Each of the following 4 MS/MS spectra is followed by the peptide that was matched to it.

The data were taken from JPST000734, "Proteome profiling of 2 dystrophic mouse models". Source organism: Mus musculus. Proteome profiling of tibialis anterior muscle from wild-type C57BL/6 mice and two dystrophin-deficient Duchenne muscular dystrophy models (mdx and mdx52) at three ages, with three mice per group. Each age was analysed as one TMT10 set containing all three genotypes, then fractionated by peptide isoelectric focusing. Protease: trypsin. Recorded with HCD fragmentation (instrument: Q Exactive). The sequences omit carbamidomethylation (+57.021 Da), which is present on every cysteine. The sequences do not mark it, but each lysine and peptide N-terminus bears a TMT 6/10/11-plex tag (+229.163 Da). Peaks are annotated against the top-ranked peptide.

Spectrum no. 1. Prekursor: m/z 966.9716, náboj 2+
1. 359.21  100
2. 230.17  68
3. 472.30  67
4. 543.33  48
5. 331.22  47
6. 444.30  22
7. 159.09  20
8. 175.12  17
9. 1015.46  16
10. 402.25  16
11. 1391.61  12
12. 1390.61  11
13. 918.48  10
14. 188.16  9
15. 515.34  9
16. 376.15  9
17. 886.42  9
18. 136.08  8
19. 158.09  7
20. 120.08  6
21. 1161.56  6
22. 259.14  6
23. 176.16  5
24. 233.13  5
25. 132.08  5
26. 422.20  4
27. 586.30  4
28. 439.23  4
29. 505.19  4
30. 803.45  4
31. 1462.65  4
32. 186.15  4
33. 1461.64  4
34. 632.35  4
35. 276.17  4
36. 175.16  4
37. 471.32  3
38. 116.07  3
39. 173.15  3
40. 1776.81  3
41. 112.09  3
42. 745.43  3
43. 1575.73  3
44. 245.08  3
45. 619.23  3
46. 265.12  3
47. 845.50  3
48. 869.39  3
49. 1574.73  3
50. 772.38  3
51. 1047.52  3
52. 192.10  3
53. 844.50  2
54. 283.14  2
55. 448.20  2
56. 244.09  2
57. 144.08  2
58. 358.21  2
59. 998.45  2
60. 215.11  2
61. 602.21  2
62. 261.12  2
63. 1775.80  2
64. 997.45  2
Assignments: 175.12 (y1), 276.17 (y2), 439.23 (y3), 586.30 (y4), 772.38 (y5), 886.42 (y6), 1015.46 (y7), 1390.61 (y10), 1461.64 (y11), 1574.73 (y12), 359.21 (b1), 472.30 (b2), 543.33 (b3), 803.45 (b5), 918.48 (b6), 1047.52 (b7), 1161.56 (b8), 158.09 (y1-NH3), 259.14 (y2-NH3), 422.20 (y3-NH3), 869.39 (y6-NH3), 997.45 (y7-H2O), 331.22 (a1), 444.30 (a2), 515.34 (a3), 233.13 (PY-CO internal), 244.09 (EN internal), 245.08 (DE internal), 261.12 (PY internal), 265.12 (YT internal), 376.15 (PYD internal), 448.20 (NWF internal), 505.19 (PYDE internal), 619.23 (PYDEN internal), 112.09 (Imm-R-NH3), 120.08 (Imm-F), 136.08 (Imm-Y), 159.09 (Imm-W), 230.17 (tag ion), 998.45 (y7-H2O isotope), 1391.61 (y10 isotope), 1462.65 (y11 isotope), 1575.73 (y12 isotope)
Candidate sequences:
1. ELAPYDENWFYTR | 0.99
Formula: C88[13C]4H126N19[15N]O26 | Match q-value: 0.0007

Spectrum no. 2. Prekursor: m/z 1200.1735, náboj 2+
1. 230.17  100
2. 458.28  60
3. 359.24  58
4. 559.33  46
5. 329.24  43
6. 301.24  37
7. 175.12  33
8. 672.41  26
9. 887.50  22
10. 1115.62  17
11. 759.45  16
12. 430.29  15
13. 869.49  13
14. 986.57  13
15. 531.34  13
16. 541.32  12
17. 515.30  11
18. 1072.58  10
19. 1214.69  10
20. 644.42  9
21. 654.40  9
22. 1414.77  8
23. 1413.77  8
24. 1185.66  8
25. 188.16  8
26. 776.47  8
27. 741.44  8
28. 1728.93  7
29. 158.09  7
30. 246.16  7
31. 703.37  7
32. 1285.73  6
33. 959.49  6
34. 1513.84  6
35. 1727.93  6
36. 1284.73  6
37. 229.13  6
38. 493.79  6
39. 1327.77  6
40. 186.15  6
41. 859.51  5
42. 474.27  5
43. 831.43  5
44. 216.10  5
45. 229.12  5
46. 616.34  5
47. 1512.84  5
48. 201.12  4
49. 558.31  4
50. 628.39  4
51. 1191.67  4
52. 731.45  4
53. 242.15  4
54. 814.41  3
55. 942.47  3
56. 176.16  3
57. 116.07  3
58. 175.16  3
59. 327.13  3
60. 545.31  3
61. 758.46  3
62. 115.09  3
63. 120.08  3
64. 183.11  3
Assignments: 175.12 (y1), 246.16 (y2), 359.24 (y3), 474.27 (y4), 545.31 (y5), 616.34 (y6), 703.37 (y7), 831.43 (y8), 959.49 (y9), 1072.58 (y10), 1185.66 (y11), 1284.73 (y12), 1413.77 (y13), 1512.84 (y14), 1727.93 (y16), 329.24 (b1), 458.28 (b2), 559.33 (b3), 672.41 (b4), 759.45 (b5), 887.50 (b6), 986.57 (b7), 1115.62 (b8), 1214.69 (b9), 1327.77 (b10), 158.09 (y1-NH3), 229.13 (y2-NH3), 814.41 (y8-NH3), 942.47 (y9-NH3), 541.32 (b3-H2O), 654.40 (b4-H2O), 741.44 (b5-H2O), 869.49 (b6-H2O), 301.24 (a1), 430.29 (a2), 531.34 (a3), 644.42 (a4), 731.45 (a5), 859.51 (a6), 1191.67 (p-NH3^2+), 183.11 (LS-H2O internal), 201.12 (LS internal), 216.10 (SQ internal), 229.12 (VE internal), 242.15 (LQ internal), 230.17 (tag ion), 1285.73 (y12 isotope), 1414.77 (y13 isotope), 1513.84 (y14 isotope), 1728.93 (y16 isotope)
Candidate sequences:
1. VETLSQVEVILQQSAADIAR | 0.99
Formula: C101[13C]4H180N27[15N]O35 | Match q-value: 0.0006

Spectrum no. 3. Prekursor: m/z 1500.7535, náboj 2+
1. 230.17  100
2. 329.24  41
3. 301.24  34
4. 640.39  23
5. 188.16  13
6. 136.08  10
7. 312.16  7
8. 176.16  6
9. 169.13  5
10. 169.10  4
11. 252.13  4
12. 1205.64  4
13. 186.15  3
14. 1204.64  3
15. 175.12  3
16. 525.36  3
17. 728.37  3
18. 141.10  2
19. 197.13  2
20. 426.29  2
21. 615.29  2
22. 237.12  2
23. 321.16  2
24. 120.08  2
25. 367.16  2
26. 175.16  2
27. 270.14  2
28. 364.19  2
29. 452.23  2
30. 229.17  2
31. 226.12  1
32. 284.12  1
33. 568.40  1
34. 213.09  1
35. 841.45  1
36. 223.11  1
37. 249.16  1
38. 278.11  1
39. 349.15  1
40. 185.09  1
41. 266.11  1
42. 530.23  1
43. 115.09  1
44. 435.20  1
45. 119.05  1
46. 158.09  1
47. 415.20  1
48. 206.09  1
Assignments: 175.12 (y1), 452.23 (y3), 615.29 (y4), 728.37 (y5), 841.45 (y6), 1204.64 (y9), 329.24 (b1), 426.29 (b2), 525.36 (b3), 640.39 (b4), 158.09 (y1-NH3), 321.16 (y2-NH3), 435.20 (y3-NH3), 301.24 (a1), 141.10 (PA-CO internal), 169.10 (PA internal), 169.13 (PV-CO internal), 185.09 (DP-CO internal), 197.13 (PV internal), 213.09 (DP internal), 252.13 (PAT-H2O internal), 270.14 (PAT internal), 278.11 (YN internal), 284.12 (DPA internal), 312.16 (PVD internal), 349.15 (YGQ internal), 364.19 (SYI internal), 120.08 (Imm-F), 136.08 (Imm-Y), 230.17 (tag ion), 1205.64 (y9 isotope)
Candidate sequences:
1. VPVDPATYGQFYGGDSYIILYNYR | 0.90
Formula: C139[13C]4H203N30[15N]O40 | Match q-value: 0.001

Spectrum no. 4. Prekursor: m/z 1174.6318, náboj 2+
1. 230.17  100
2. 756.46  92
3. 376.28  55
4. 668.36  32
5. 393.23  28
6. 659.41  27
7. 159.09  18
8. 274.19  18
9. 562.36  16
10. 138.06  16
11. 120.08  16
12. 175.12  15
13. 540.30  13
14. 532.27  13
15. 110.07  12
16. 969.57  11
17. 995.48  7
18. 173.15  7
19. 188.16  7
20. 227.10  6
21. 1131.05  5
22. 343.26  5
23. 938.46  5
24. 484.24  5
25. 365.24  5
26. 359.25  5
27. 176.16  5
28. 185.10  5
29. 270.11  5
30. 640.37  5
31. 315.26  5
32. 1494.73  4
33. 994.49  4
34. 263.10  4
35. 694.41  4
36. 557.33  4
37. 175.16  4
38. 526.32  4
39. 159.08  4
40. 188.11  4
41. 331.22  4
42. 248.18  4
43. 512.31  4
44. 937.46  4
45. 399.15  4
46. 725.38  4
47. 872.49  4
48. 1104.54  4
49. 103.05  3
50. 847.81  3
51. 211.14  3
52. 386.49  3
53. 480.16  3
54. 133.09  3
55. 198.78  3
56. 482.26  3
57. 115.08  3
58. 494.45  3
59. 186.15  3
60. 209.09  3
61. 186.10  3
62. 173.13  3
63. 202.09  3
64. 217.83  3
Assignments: 376.28 (y1), 562.36 (y2), 659.41 (y3), 756.46 (y4), 393.23 (b1), 540.30 (b2), 668.36 (b3), 937.46 (b6), 359.25 (y1-NH3), 365.24 (a1), 512.31 (a2), 640.37 (a3), 270.11 (PGD internal), 399.15 (PGDE internal), 120.08 (Imm-F), 159.09 (Imm-W), 230.17 (tag ion)
Candidate sequences:
1. YFQPGDEVWAAVPPWK | 0.85
2. another sequence or form | 0.15
Formula: C109[13C]8H164N22[15N]2O27 | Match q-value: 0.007